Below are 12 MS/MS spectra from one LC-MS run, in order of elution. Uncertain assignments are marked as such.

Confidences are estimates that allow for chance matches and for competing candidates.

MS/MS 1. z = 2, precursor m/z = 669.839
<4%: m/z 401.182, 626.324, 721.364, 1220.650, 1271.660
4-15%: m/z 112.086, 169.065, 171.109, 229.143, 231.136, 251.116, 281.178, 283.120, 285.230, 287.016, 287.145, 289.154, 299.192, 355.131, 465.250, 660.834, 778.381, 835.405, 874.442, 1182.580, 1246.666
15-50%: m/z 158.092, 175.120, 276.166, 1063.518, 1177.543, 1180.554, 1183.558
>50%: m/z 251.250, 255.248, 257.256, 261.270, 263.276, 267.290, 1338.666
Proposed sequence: (tmtpro)-C(cam)QQGGIDTR
Conf.: 90%
Formula: C47[13C]7H92N16[15N]2O19S | Calculated monoisotopic mass: 1337.6682 Da | Neutral mass: 1337.663 Da
Peak labels: Imm-R-NH3 at 112.09; y1-NH3 at 158.09; y1 at 175.12; y2 at 276.17; b1 at 465.25; parent-H2O++ at 660.83; b3 at 721.36; b4 at 778.38; b5 at 835.41; y8 at 874.44; b7 at 1063.52

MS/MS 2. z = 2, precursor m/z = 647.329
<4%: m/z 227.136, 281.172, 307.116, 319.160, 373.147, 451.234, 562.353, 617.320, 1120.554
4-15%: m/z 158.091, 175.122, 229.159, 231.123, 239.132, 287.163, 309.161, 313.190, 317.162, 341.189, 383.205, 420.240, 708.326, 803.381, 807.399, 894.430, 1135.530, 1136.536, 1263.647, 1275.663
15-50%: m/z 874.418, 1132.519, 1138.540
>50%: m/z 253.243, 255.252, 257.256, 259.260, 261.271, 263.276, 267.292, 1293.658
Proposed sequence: (tmtpro)-DAGC(cam)VSPQR
Conf.: 90%
Formula: C46[13C]7H89N15[15N]2O18S | Calculated monoisotopic mass: 1292.6468 Da | Neutral mass: 1292.643 Da
Peak labels: y1-NH3 at 158.09; y3-NH3 at 383.21; b1 at 420.24; b4 at 708.33; y7 at 803.38; b5 at 807.40; y8 at 874.42; b6 at 894.43; parent at 1293.66

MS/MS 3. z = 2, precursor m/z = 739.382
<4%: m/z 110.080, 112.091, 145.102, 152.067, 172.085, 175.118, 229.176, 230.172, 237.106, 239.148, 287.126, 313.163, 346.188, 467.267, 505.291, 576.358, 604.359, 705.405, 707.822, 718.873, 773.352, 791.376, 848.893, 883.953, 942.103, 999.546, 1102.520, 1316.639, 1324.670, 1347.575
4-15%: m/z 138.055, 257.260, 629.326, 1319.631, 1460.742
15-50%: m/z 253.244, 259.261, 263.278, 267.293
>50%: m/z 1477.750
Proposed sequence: (tmtpro)-AEVTPSQDGNR
Conf.: 90%
Formula: C54[13C]7H101N17[15N]2O23 | Calculated monoisotopic mass: 1476.7493 Da | Neutral mass: 1476.749 Da
Peak labels: y1 at 175.12; b2 at 505.29; a3 at 576.36; b3 at 604.36; b4 at 705.41; y7 at 773.35; b7-H2O at 999.55; y10 at 1102.52; parent at 1477.75

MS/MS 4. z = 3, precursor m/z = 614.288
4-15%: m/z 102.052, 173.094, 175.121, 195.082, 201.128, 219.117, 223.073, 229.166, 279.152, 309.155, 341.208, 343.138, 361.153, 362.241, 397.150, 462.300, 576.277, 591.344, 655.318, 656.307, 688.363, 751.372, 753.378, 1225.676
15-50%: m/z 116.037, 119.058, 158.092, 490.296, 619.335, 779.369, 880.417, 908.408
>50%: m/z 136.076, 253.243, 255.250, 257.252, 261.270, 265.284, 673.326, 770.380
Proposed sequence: (tmtpro)-GQEC(cam)EYPPTQDGR
Conf.: 99%
Formula: C70[13C]7H118N20[15N]2O28S | Calculated monoisotopic mass: 1839.8382 Da | Protein match: Methionine aminopeptidase 2 (Metap2, G3HBJ9) | Organism: Cricetulus griseus | Neutral mass: 1839.842 Da
Peak labels: Imm-Y at 136.08; y1-NH3 at 158.09; y1 at 175.12; b1 at 362.24; a2 at 462.30; b2 at 490.30; y5 at 576.28; a3 at 591.34; b3 at 619.34; y6-H2O at 655.32; y6-NH3 at 656.31; y6 at 673.33; a4 at 751.37; y7 at 770.38; b4 at 779.37; a5 at 880.42; b5 at 908.41

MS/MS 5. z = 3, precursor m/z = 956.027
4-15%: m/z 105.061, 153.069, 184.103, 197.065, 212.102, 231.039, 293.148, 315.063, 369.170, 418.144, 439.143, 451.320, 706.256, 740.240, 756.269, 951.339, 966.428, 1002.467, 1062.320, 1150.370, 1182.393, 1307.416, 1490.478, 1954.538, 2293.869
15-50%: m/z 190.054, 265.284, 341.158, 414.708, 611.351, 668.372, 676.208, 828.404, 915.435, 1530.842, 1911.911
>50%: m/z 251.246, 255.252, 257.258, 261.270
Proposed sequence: (ac)-M(ox)DPNC(cam)SC(cam)STGSTC(cam)TC(cam)SSSC(cam)GC(cam)K(tmtpro)
Conf.: 90%
Formula: C98[13C]7H173N31[15N]2O46S7 | Calculated monoisotopic mass: 2865.0433 Da | Protein match: Metallothionein-1 (MT1, P02804) | Organism: Cricetulus griseus | Neutral mass: 2865.059 Da
Peak labels: b1 at 190.05; y4++ at 414.71; y1 at 451.32; y2 at 611.35; y3 at 668.37; b5 at 676.21; y4 at 828.40; y5 at 915.44; y6 at 1002.47; b10-H2O at 1150.37

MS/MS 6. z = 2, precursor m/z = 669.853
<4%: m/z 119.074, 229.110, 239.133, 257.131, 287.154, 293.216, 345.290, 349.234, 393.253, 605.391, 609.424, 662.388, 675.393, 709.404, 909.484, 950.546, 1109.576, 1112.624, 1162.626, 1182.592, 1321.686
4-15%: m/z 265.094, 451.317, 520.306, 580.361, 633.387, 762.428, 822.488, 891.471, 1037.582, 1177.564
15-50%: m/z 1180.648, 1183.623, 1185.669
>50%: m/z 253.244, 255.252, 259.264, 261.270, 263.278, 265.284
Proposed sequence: (tmtpro)-EQLVETC(cam)R
Conf.: 60%
Neutral mass: 1337.691 Da
Peak labels: b3 at 675.39

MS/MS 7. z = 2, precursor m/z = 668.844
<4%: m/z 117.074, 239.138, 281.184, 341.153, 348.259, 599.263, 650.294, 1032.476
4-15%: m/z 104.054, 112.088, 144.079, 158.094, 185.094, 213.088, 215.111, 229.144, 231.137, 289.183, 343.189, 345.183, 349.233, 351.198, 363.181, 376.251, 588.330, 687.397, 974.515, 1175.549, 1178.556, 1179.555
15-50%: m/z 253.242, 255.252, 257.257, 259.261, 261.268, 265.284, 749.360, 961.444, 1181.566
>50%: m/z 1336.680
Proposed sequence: (tmtpro)-APDVTADMGR
Conf.: 90%
Formula: C49[13C]7H94N14[15N]2O19S | Calculated monoisotopic mass: 1335.6777 Da | Neutral mass: 1335.673 Da
Peak labels: Imm-M at 104.05; Imm-R-NH3 at 112.09; y1-NH3 at 158.09; y2-NH3 at 215.11; a1 at 348.26; y3 at 363.18; b1 at 376.25; b3 at 588.33; y6 at 650.29; b4 at 687.40; y7 at 749.36; y9 at 961.44; b7 at 974.52; parent at 1336.68

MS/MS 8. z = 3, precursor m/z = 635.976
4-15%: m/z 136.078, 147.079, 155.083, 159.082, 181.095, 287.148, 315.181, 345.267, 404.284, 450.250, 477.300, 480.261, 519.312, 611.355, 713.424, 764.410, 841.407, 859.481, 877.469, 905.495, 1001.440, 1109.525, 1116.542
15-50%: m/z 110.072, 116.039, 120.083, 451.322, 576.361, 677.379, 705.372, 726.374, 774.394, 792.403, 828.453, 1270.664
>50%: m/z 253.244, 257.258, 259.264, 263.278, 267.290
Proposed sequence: (tmtpro)-VDGESLC(cam)DDC(cam)K(tmtpro)
Conf.: 99%
Formula: C65[13C]14H130N16[15N]4O29S2 | Calculated monoisotopic mass: 1904.9105 Da | Neutral mass: 1904.906 Da
Peak labels: b1 at 404.28; y1 at 451.32; b2 at 519.31; y2 at 611.36; a4 at 677.38; b4 at 705.37; y3 at 726.37; a5 at 764.41; b5-H2O at 774.39; b5 at 792.40; y4 at 841.41; b6 at 905.50; y5 at 1001.44

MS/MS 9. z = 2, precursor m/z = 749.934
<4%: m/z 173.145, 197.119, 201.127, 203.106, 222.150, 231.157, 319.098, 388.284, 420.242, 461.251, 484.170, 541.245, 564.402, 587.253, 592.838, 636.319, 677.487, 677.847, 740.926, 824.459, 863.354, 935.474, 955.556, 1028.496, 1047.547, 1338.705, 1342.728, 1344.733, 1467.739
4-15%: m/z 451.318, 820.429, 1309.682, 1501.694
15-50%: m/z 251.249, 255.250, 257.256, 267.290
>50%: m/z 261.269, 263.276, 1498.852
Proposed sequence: (tmtpro)-DTDDALLK(tmtpro)
Conf.: 90%
Formula: C53[13C]14H113N11[15N]4O22 | Calculated monoisotopic mass: 1497.8536 Da | Neutral mass: 1497.853 Da
Peak labels: b1 at 420.24; y1 at 451.32; y2 at 564.40; b3 at 636.32; y3 at 677.49; parent-H2O++ at 740.93; b6 at 935.47; parent at 1498.85

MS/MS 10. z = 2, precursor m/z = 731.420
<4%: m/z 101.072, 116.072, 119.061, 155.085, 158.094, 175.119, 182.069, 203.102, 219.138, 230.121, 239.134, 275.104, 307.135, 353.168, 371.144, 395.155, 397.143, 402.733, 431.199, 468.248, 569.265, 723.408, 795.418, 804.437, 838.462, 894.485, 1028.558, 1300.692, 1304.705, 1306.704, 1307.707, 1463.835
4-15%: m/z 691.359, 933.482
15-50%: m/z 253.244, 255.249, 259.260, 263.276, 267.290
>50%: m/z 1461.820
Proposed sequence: (tmtpro)-EQELELLQR
Conf.: 90%
Formula: C57[13C]7H109N15[15N]2O21 | Calculated monoisotopic mass: 1460.8159 Da | Neutral mass: 1460.825 Da
Peak labels: Imm-Q at 101.07; y1-NH3 at 158.09; y1 at 175.12; b3 at 691.36; b4 at 804.44; b5 at 933.48; y8 at 1028.56; parent at 1461.82

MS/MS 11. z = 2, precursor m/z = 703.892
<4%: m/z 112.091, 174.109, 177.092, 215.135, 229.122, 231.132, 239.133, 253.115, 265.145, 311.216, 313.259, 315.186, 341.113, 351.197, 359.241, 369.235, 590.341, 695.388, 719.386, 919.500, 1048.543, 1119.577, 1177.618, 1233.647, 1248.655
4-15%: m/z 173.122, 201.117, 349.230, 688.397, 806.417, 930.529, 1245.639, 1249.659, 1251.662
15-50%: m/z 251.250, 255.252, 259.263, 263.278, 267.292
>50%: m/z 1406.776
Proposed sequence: (tmtpro)-GDLESIEAIR
Conf.: 90%
Formula: C54[13C]7H104N14[15N]2O21 | Calculated monoisotopic mass: 1405.7737 Da | Protein match: Leucine-rich PPR motif-containing protein, mitochondrial (Lrpprc, G3GV47) | Organism: Cricetulus griseus | Neutral mass: 1405.769 Da
Peak labels: y3 at 359.24; b3 at 590.34; y6 at 688.40; parent-NH3++ at 695.39; b4 at 719.39; b5 at 806.42; b6 at 919.50; y8 at 930.53; b7 at 1048.54; b8 at 1119.58; parent at 1406.78

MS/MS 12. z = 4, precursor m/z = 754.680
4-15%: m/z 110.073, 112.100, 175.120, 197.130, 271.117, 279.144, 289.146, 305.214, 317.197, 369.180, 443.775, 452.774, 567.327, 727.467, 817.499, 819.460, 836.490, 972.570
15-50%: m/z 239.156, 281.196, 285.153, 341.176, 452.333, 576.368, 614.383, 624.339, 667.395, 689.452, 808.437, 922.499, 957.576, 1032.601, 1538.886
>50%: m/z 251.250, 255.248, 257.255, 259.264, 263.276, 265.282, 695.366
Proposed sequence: (tmtpro)-ISALQSAGVVVSMSPAQLGSTIYK(tmtpro)
Conf.: 90%
Formula: C122[13C]14H229N29[15N]4O40S | Calculated monoisotopic mass: 3014.6971 Da | Protein match: Succinate--CoA ligase [ADP/GDP-forming] subunit alpha, mitochondrial (Suclg1, A0A8C2LLF2) | Organism: Cricetulus griseus | Neutral mass: 3014.691 Da
Peak labels: whole tag at 305.21; b3 at 576.37; y2 at 614.38; b4 at 689.45; y3 at 727.47; b7-H2O at 957.58; y6 at 972.57; b8 at 1032.60

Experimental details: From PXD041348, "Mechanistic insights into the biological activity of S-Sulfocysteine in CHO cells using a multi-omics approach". The sample was prepared from Cricetulus griseus. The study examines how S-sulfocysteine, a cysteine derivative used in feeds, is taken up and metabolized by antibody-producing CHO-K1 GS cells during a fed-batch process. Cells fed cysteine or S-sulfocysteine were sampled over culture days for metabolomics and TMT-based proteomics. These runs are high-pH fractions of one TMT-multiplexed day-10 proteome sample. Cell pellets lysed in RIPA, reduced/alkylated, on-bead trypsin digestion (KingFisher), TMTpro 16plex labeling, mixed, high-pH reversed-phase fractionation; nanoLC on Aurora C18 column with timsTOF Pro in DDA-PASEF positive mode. For digestion, trypsin was used. These spectra were measured on timsTOF Pro.